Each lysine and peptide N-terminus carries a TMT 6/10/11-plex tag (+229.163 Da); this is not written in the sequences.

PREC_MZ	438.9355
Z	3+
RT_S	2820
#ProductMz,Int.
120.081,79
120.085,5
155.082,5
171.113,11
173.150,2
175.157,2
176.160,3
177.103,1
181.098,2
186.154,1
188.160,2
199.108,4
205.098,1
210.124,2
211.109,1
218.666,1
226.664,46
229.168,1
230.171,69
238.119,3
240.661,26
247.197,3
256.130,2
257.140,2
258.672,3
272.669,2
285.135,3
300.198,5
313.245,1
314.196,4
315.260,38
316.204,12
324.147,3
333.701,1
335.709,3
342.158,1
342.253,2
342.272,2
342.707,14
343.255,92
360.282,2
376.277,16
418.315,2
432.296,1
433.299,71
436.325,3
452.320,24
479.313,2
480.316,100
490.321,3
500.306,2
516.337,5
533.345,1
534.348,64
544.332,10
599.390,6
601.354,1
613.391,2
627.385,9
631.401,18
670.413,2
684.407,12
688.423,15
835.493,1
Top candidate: IHFGPTGK
ID confidence: secure
Theoretical neutral mass: 1313.7862 Da; Intensity explained: 87%; Order not shown by the fragments: none
Explained peaks:
120.081  imm F
155.082  int. GP
171.113  int. PT-CO
177.103  int. FG-CO
181.098  int. PT-H2O
199.108  int. PT
205.098  int. FG
230.171  cleaved tag
238.119  int. GPT-H2O
240.661  b2++
256.130  int. GPT
257.140  int. HF-CO
258.672  y3-H2O++
285.135  int. HF
314.196  b3++
315.260  a1
316.204  y4++
333.701  b4-H2O++
335.709  y5-H2O++
342.158  int. HFG
342.707  b4++
343.255  b1
376.277  y1
433.299  y2
452.320  a2
480.316  b2
516.337  y3-H2O
534.348  y3
599.390  a3
613.391  y4-H2O
627.385  b3
631.401  y4
670.413  y5-H2O
684.407  b4
688.423  y5
835.493  y6

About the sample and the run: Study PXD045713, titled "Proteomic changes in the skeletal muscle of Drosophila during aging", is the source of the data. In terms of species, the sample is from Drosophila melanogaster. Experimental condition: run type: fraction series; strain: w1118; material: thorax (skeletal muscle), male; mixed conditions: age 1 week and 8 weeks; fraction: 12. Digestion of the proteins employed trypsin. Acquisition: HCD on Orbitrap Fusion.